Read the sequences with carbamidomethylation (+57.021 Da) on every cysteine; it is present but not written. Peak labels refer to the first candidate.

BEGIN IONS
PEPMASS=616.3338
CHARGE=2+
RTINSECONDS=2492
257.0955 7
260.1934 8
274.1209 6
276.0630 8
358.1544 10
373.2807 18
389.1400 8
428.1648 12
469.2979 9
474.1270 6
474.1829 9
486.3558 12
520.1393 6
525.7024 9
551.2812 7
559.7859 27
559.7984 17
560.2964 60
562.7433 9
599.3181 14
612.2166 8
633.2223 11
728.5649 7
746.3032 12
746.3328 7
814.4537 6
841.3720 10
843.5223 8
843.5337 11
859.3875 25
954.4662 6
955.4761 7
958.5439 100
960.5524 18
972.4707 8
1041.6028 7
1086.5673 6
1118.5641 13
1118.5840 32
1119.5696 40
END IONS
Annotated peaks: y2 +IK (260.1934), y3 +L (373.2807), y4 +I (486.3558), y7 +DEL (843.5223), y8 +D (958.5439), y9 +C (1118.5840), y9²⁺ (559.7859), b2 +IC (274.1209), b5 +DDE (633.2223), b6 +L (746.3032), b7 +I (859.3875), b8 +L (972.4707), y9-NH3²⁺ (551.2812), b7-H2O (841.3720), b8-H2O (954.4662), int(CD) (276.0630), b8-H2O 13C (955.4761)
Top hit: ICDDELILIK, near certain
Modified residues: only the fixed ones
Chemical formula: C54H94N12O18S
Theoretical neutral mass: 1230.6530 Da
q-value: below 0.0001
Source protein: T-complex protein 1 subunit alpha (TCP1, P17987)
Protein positions: 356-365
Species: Homo sapiens

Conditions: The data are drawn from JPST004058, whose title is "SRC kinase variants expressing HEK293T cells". The biological source of the sample is Homo sapiens. The sample: strain: HEK293T; material: cell lysate; extract: TiO2 phosphopeptide enrichment. The peptides come from proteins digested with trypsin.